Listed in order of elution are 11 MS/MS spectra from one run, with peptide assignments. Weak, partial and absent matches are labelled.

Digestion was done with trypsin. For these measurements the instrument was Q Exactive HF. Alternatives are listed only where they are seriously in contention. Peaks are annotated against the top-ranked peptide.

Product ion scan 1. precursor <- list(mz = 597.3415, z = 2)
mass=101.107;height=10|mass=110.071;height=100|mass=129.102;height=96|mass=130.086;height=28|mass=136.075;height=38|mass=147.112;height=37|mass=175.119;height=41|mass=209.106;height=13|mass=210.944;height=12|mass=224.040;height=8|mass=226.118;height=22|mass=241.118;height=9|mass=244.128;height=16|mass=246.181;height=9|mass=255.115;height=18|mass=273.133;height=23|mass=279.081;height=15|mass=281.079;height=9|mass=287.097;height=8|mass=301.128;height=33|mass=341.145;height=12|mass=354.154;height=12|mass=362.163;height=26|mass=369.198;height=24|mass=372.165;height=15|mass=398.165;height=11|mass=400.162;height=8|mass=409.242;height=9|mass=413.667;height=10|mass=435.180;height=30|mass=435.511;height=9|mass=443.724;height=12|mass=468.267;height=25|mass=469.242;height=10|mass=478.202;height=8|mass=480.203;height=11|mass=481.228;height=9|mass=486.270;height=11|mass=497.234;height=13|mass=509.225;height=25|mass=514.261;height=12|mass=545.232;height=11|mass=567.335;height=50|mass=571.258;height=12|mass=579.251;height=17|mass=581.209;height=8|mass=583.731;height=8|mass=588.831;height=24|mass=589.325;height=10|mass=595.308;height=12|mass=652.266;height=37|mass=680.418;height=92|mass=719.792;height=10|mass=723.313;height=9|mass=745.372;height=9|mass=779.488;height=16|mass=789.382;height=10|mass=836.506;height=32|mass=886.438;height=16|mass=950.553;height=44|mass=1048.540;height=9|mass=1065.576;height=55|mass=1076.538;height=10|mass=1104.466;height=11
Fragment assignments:
101.107 → a1
110.071 → immonium H
175.119 → y1
226.118 → b2-H2O
244.128 → b2
287.097 → internal DNG
341.145 → b3-NH3
369.198 → y3
398.165 → b4-NH3
468.267 → y4
497.234 → b5-NH3
514.261 → b5
567.335 → y5
588.831 → prec-NH3++
680.418 → y6
779.488 → y7
836.506 → y8
950.553 → y9
1065.576 → y10
Ranking:
1. KDNGVIVVGHR, very strong
Elemental formula: C51H88N18O15; Observed mass: 1192.668 Da; Termini: one end was not made by the enzyme; Residues the ladder does not order: G9-H10

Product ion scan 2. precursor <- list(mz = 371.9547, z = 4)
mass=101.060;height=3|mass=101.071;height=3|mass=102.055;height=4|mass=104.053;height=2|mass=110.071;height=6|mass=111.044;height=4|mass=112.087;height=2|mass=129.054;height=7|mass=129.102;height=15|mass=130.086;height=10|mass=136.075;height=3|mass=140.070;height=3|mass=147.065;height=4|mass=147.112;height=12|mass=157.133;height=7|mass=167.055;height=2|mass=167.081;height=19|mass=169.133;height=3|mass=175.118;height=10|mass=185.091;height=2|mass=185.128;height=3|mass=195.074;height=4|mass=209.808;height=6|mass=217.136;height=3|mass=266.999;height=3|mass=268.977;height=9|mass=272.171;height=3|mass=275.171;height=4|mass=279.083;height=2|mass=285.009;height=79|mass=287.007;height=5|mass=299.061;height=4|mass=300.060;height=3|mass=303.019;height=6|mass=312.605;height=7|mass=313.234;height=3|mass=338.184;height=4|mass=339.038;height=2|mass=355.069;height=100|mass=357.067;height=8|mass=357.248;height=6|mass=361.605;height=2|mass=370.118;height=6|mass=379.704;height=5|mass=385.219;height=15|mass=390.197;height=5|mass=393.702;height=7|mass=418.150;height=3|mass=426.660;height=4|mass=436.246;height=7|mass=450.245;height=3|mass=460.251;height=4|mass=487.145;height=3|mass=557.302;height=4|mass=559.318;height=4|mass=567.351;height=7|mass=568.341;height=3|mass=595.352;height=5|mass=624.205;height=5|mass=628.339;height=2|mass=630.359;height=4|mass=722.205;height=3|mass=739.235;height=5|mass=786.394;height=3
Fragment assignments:
101.071 → immonium Q
110.071 → immonium H
129.102 → y1-H2O
130.086 → y1-NH3
147.112 → y1
275.171 → y3
390.197 → y4
393.702 → b7++
450.245 → b8++
786.394 → b7
Ranking:
1. LGVNHHQIPVN[+0.9840]GAK, moderate
Observed mass: 1483.790 Da

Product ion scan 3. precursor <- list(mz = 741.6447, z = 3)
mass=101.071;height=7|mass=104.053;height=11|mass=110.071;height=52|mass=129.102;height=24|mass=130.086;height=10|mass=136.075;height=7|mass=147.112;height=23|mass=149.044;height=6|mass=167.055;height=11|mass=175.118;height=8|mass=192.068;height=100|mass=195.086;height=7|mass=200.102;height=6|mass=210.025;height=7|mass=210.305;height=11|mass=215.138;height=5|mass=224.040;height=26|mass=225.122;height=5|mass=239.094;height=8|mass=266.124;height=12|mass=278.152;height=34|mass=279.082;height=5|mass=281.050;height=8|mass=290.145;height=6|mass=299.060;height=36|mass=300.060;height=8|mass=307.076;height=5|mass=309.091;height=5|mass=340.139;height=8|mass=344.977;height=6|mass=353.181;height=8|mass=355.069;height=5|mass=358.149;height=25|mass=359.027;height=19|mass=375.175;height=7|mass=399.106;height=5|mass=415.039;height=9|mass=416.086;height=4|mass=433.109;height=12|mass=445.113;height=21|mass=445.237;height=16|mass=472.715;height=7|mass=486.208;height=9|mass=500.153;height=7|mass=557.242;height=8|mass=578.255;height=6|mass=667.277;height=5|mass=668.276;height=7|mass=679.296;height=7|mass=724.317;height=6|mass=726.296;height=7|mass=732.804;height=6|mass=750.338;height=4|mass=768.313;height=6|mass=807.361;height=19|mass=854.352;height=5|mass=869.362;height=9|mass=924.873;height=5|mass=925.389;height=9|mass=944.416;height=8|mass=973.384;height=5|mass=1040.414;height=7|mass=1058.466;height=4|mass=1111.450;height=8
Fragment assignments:
101.071 → immonium Q
104.053 → immonium M
110.071 → immonium H
129.102 → y1-H2O
130.086 → y1-NH3
136.075 → immonium Y
147.112 → y1
266.124 → internal HGA
278.152 → y2
340.139 → b3-H2O
358.149 → b3
375.175 → y3-H2O
472.715 → y10++
486.208 → b4
557.242 → b5
578.255 → y6
668.276 → y20+++
679.296 → y7
732.804 → y15++
750.338 → y8
768.313 → y16++
807.361 → y9
869.362 → y18++
924.873 → y19-NH3++
944.416 → y10
973.384 → b20++
1058.466 → y11
Ranking:
1. YGHQAMAGMSMNHGATGGADMK, strong
Elemental formula: C89H139N29O30S4; Observed mass: 2221.912 Da; Residues the ladder does not order: Y1-G2, G8-M11, G17-D20

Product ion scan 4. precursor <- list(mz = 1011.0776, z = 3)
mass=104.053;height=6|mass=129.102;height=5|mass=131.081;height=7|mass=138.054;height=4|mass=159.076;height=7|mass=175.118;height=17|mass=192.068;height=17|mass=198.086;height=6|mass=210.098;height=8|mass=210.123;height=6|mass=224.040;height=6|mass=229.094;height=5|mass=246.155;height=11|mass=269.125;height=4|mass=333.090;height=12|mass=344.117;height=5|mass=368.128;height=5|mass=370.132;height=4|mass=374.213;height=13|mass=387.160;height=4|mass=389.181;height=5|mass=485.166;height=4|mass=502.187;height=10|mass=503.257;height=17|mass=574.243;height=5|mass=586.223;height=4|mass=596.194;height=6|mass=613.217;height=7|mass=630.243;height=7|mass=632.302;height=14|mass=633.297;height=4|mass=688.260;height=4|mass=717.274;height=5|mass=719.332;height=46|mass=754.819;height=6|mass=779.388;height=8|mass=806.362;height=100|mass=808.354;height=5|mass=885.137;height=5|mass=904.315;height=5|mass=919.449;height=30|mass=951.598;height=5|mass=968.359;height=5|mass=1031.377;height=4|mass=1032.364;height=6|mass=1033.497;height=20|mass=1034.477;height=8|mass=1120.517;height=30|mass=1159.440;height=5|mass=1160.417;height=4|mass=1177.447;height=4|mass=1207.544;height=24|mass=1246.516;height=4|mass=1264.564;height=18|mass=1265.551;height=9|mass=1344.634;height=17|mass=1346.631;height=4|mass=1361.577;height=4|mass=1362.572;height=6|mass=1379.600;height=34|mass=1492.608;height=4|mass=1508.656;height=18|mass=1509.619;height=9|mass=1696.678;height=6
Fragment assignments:
104.053 → immonium M
131.081 → a2
159.076 → b2
175.118 → y1
229.094 → internal NN
246.155 → y2
344.117 → internal NND
370.132 → b4-NH3
374.213 → y3
387.160 → b4
485.166 → b5-NH3
502.187 → b5
503.257 → y4
613.217 → b6-NH3
630.243 → b6
632.302 → y5
717.274 → b7
719.332 → y6
754.819 → y14++
806.362 → y7
904.315 → b9-NH3
919.449 → y8
1031.377 → b11-H2O
1032.364 → b11-NH3
1033.497 → y9
1120.517 → y10
1159.440 → b13-H2O
1160.417 → b13-NH3
1177.447 → b13
1207.544 → y11
1264.564 → y12
1361.577 → y13-H2O
1362.572 → y13-NH3
1379.600 → y13
1508.656 → y14
1696.678 → y16
Ranking:
1. SANNDQSGM[+15.9949]GAGAGTGMEN[+0.9840]GSSNLSSEEQAR, strong
Elemental formula: C113H183N39O55S2; Observed mass: 3030.211 Da; Residues the ladder does not order: S1-A2, G8-A13, G14-T15, G16-M17

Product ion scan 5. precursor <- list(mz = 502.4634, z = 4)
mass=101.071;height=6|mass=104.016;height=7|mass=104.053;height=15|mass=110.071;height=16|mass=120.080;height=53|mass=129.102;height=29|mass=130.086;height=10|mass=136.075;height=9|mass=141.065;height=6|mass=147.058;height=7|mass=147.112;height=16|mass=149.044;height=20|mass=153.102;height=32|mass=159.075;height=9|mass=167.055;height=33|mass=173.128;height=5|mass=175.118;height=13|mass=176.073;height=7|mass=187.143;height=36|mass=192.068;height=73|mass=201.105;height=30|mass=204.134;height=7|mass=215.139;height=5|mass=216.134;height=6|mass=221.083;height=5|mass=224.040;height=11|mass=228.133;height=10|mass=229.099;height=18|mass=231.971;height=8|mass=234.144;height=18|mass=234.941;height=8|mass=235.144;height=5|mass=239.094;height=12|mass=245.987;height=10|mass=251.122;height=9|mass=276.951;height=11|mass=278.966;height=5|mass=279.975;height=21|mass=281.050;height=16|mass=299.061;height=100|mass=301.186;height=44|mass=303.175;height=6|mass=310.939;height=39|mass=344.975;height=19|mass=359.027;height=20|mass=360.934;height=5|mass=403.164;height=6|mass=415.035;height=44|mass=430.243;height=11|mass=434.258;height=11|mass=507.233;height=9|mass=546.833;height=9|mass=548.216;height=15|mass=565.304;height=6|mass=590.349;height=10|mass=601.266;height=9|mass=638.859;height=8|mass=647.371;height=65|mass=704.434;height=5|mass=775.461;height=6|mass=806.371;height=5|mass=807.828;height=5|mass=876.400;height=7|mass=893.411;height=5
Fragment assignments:
104.053 → immonium M
110.071 → immonium H
120.080 → immonium F
129.102 → y1-H2O
130.086 → y1-NH3
147.112 → y1
201.105 → a2
216.134 → y2-H2O
229.099 → b2
234.144 → y2
434.258 → y4
507.233 → y8++
548.216 → b5
565.304 → y5
601.266 → y10++
807.828 → y15-NH3++
876.400 → y7
Ranking:
1. PMFGDNGSGMHC[+71.0371]HMSLSK, strong
Observed mass: 2005.824 Da

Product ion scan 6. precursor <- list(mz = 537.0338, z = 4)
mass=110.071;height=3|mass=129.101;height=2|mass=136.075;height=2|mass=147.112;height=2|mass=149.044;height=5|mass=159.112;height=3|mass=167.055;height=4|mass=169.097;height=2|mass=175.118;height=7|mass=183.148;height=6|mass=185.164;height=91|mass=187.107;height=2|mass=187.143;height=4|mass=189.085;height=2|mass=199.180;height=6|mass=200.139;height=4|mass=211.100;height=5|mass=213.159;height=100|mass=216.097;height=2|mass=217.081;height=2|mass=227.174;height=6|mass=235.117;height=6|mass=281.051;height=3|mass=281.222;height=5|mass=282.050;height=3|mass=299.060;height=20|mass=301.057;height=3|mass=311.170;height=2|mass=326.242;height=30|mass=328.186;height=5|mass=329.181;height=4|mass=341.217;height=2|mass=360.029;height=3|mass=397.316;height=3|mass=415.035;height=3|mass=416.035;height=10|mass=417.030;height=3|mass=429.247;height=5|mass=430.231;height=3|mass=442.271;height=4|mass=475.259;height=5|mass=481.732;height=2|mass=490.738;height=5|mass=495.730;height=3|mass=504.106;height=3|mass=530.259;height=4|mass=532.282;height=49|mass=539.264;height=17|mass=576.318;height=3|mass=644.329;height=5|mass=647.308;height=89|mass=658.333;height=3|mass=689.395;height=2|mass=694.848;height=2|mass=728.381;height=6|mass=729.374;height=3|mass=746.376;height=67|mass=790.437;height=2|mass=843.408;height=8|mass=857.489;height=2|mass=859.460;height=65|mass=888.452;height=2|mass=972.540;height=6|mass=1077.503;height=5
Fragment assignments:
110.071 → immonium H
129.101 → y1-H2O
147.112 → y1
187.143 → a2
311.170 → b3-H2O
329.181 → b3
341.217 → y3
490.738 → y8++
539.264 → y9++
644.329 → y11++
658.333 → b6
694.848 → y12++
728.381 → y6
729.374 → b14-NH3++
843.408 → y7
Ranking:
1. ITNITDVTPIPHN[+0.9840]GC[+71.0371]RPPK, strong
Observed mass: 2144.106 Da

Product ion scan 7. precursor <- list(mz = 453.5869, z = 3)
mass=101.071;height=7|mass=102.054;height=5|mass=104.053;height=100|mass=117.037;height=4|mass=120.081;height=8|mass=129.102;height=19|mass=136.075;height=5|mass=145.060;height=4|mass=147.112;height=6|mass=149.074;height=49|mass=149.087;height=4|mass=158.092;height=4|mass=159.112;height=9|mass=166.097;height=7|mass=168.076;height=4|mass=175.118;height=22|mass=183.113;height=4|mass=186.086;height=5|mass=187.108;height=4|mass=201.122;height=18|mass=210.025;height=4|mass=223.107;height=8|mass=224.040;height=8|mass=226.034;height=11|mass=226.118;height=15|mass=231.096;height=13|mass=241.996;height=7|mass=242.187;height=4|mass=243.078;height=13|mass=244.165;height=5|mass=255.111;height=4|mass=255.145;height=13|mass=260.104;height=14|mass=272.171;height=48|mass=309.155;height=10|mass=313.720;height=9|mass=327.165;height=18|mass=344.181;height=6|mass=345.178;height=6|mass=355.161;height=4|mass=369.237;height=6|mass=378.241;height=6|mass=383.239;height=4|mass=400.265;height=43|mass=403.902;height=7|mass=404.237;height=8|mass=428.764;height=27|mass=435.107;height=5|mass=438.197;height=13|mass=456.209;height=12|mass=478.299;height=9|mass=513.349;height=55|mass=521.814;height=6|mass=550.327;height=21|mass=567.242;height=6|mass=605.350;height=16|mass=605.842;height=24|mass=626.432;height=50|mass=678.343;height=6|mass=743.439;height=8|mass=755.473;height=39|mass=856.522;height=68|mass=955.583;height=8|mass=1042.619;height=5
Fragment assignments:
101.071 → immonium Q
102.054 → immonium E
104.053 → immonium M
145.060 → internal GS
158.092 → y1-NH3
159.112 → internal SV-CO
175.118 → y1
183.113 → internal VT-H2O
186.086 → internal QG
187.108 → internal SV
201.122 → internal VT
231.096 → internal TE
242.187 → internal LK
243.078 → b2-NH3
255.145 → y2-NH3
260.104 → b2
272.171 → y2
313.720 → y5++
344.181 → internal TEL
345.178 → internal GSVT
369.237 → y6-H2O++
378.241 → y6++
383.239 → y3-NH3
400.265 → y3
428.764 → y7++
478.299 → y8++
513.349 → y4
521.814 → y9++
550.327 → y10++
605.350 → y11-H2O++
605.842 → y11-NH3++
626.432 → y5
755.473 → y6
856.522 → y7
955.583 → y8
1042.619 → y9
Ranking:
1. MQGSVTELLKPR, moderate
Observed mass: 1357.739 Da

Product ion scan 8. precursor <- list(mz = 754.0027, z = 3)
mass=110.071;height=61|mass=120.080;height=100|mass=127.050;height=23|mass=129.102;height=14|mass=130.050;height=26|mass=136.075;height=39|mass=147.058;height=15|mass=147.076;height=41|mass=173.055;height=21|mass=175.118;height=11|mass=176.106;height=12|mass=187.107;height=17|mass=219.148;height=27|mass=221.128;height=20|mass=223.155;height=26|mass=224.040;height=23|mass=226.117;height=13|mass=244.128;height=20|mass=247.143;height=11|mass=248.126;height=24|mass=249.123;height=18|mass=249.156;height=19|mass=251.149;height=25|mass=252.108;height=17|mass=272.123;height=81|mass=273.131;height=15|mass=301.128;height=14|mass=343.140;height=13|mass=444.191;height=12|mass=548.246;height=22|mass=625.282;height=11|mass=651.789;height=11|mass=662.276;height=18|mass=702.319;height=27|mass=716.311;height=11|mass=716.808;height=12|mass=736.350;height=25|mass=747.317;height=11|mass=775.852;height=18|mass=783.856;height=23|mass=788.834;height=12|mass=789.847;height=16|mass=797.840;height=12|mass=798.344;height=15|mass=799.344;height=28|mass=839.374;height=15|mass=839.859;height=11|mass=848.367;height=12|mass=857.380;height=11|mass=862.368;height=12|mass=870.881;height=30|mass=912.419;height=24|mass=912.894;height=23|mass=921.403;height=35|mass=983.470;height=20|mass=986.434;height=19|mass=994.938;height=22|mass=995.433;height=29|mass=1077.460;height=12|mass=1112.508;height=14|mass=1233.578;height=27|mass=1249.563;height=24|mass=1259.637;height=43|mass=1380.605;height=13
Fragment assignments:
110.071 → immonium H
120.080 → immonium F
130.050 → y1-NH3
136.075 → immonium Y
147.076 → y1
173.055 → b2
187.107 → internal SV
219.148 → internal VF-CO
221.128 → internal FT-CO
223.155 → internal LH-CO
244.128 → a3
247.143 → internal VF
248.126 → y2
249.123 → internal FT
251.149 → internal LH
252.108 → internal HN
272.123 → b3
301.128 → internal HY
548.246 → y4
625.282 → y10++
783.856 → y13++
799.344 → y6
848.367 → b15-NH3++
862.368 → b8-H2O
870.881 → y14++
912.419 → y7
912.894 → y15-NH3++
921.403 → y15++
983.470 → y8
986.434 → y16-NH3++
994.938 → y16++
995.433 → y16++ isotope
1112.508 → y9
1249.563 → y10
1380.605 → y11
Ranking:
1. GDVFTC[+71.0371]SVMHEALHNHYTQ, strong
Observed mass: 2258.986 Da

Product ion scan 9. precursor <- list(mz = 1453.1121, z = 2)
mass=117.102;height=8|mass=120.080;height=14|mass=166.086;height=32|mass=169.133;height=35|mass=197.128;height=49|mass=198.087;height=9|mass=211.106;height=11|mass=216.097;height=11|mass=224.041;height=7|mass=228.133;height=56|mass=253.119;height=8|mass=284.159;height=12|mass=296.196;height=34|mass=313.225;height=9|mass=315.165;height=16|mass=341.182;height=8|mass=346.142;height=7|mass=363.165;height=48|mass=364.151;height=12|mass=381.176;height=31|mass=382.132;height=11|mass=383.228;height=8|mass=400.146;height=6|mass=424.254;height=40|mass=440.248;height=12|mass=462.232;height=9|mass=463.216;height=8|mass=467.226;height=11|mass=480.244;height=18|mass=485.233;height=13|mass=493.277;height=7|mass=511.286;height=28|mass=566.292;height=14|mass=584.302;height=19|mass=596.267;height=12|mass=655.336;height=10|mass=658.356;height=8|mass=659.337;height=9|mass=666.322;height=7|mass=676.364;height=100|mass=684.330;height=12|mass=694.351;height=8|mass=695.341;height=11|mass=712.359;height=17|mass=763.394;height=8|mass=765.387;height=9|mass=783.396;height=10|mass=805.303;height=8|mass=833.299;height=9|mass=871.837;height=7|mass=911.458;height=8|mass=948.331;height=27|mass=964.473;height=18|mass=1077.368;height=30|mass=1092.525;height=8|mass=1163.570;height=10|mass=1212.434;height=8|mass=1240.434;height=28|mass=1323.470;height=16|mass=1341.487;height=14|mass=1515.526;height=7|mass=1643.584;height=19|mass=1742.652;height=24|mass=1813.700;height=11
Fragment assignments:
120.080 → immonium F
166.086 → y1
169.133 → internal PV-CO
197.128 → internal PV
198.087 → internal QS-H2O
216.097 → internal QS
228.133 → internal QV
253.119 → y2
284.159 → internal SPV
296.196 → internal PVV
315.165 → internal VQS
341.182 → internal GSPV
363.165 → y3-H2O
364.151 → y3-NH3
381.176 → y3
382.132 → internal HDE
383.228 → internal SPVV
424.254 → internal PVVQ
462.232 → y4-H2O
463.216 → y4-NH3
480.244 → y4
511.286 → internal PVVQS
658.356 → y6-H2O
659.337 → y6-NH3
676.364 → y6
763.394 → y7
805.303 → a7
833.299 → b7
871.837 → b14++
948.331 → b8
964.473 → y10
1077.368 → b9
1092.525 → y11
1163.570 → y12
1212.434 → a10
1240.434 → b10
1323.470 → b11-H2O
1341.487 → b11
1515.526 → b12
1643.584 → b13
1742.652 → b14
1813.700 → b15
Ranking:
1. SDEYNSHDEYTC[+71.0371]QVAQGSGSPVVQSF, strong
Observed mass: 2904.210 Da

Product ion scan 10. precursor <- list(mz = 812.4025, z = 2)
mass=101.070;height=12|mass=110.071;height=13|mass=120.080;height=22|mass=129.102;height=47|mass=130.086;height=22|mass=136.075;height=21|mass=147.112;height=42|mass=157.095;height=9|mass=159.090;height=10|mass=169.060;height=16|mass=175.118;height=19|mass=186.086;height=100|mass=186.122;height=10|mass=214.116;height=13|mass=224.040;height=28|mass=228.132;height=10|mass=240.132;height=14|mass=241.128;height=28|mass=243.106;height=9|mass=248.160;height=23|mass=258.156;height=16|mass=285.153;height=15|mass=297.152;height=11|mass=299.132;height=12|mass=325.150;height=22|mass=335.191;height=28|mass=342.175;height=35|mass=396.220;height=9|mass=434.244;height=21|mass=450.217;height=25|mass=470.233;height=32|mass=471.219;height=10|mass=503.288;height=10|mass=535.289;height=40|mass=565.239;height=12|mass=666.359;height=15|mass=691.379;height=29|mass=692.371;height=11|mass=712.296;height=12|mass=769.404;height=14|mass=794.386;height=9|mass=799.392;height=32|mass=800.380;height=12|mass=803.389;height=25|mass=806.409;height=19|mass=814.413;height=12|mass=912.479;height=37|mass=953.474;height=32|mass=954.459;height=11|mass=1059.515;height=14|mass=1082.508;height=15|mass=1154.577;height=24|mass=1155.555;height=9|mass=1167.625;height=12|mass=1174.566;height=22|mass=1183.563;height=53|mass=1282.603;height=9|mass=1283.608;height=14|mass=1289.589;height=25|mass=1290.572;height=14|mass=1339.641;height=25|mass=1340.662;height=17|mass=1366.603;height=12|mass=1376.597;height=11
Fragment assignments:
120.080 → immonium F
129.102 → y1-H2O
130.086 → y1-NH3
147.112 → y1
157.095 → internal VG
169.060 → b2-NH3
186.086 → b2
186.122 → internal NV-CO
214.116 → internal NV
285.153 → b3
325.150 → b4-NH3
342.175 → b4
434.244 → y3
535.289 → y4
691.379 → y6
800.380 → b8-H2O
803.389 → prec-H2O++
806.409 → y7
953.474 → y8
1082.508 → y9
1183.563 → y10
1339.641 → y12
Ranking:
1. ANVGVTEFN[+0.9840]GVTC[+71.0371]LK, strong
Observed mass: 1622.790 Da

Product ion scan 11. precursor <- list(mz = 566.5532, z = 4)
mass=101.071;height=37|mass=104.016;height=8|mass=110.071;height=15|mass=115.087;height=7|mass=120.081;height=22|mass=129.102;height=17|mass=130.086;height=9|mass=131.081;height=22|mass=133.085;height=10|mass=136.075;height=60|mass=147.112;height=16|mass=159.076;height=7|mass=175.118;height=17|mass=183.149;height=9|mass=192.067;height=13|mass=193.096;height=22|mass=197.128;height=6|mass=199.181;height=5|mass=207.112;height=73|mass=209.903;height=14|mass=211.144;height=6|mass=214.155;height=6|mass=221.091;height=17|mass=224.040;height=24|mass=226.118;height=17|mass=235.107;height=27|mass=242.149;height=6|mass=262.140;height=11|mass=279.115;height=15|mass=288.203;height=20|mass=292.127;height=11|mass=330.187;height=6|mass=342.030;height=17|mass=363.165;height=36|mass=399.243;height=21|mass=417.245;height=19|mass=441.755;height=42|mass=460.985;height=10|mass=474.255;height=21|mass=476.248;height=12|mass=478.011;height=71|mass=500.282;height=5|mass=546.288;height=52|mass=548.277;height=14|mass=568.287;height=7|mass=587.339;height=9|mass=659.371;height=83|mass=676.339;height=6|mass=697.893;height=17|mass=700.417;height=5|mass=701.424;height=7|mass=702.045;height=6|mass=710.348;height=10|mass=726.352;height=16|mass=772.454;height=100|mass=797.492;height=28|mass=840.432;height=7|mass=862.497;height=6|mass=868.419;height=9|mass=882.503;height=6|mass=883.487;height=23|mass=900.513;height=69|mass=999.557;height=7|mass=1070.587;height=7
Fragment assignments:
101.071 → immonium Q
110.071 → immonium H
120.081 → immonium F
129.102 → y1-H2O
130.086 → y1-NH3
131.081 → a2
147.112 → y1
159.076 → b2
262.140 → y2
500.282 → y8++
659.371 → y18+++
697.893 → y12++
702.045 → y19+++
726.352 → b7
840.432 → a9
862.497 → y7
868.419 → b9
999.557 → y8
1070.587 → y9
Ranking:
1. SAQRPADAAPQVAHFVQLLDK picked at isotope +1, strong
Elemental formula: C100H160N30O30; Observed mass: 2262.184 Da (M+1 peak); Residues the ladder does not order: S1-A2, R4-D7, P10-V12, F15-L19